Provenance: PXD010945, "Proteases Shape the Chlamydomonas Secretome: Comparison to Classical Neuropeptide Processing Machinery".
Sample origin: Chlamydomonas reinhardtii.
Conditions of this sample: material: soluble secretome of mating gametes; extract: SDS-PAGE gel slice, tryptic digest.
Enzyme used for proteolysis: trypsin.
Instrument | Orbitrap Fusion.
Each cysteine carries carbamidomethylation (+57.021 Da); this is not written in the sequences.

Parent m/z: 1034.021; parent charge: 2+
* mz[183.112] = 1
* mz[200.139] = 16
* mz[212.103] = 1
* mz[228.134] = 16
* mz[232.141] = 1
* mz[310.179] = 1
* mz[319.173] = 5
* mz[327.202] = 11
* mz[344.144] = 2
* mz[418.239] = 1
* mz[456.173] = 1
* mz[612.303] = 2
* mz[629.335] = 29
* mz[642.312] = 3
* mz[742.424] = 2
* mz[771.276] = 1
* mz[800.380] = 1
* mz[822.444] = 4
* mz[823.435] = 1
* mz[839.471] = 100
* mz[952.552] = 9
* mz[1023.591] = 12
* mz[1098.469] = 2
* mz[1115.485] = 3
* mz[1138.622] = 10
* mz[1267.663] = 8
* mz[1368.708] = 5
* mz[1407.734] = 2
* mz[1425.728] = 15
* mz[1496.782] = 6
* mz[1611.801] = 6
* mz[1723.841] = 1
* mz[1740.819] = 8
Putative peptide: NLVEDAGTEDAIPLPNVSGR
Assignment confidence: confident
Alternative assignments: n/a
Chemical formula: C87H143N25O33
Theoretical neutral mass: 2066.0280 Da
Cleavages seen: 16 of 19
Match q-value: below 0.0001
Protein match: SKP1-like protein (CHLRE_12g501200v5, A8IJ79)
Taxon: Chlamydomonas reinhardtii
Neutral mass: 2066.027 Da
Stretches of unproven order: N1-L2, P15-N16, G19-R20
Ion assignments: 200.139 (a2), 212.103 (internal PN), 228.134 (b2), 232.141 (y2), 310.179 (b3-NH3), 319.173 (y3), 327.202 (b3), 344.144 (internal VED), 418.239 (y4), 612.303 (y6-NH3), 629.335 (y6), 642.312 (b6), 742.424 (y7), 800.380 (b8), 822.444 (y8-NH3), 839.471 (y8), 952.552 (y9), 1023.591 (y10), 1098.469 (b11-NH3), 1115.485 (b11), 1138.622 (y11), 1267.663 (y12), 1368.708 (y13), 1407.734 (y14-H2O), 1425.728 (y14), 1496.782 (y15), 1611.801 (y16), 1740.819 (y17)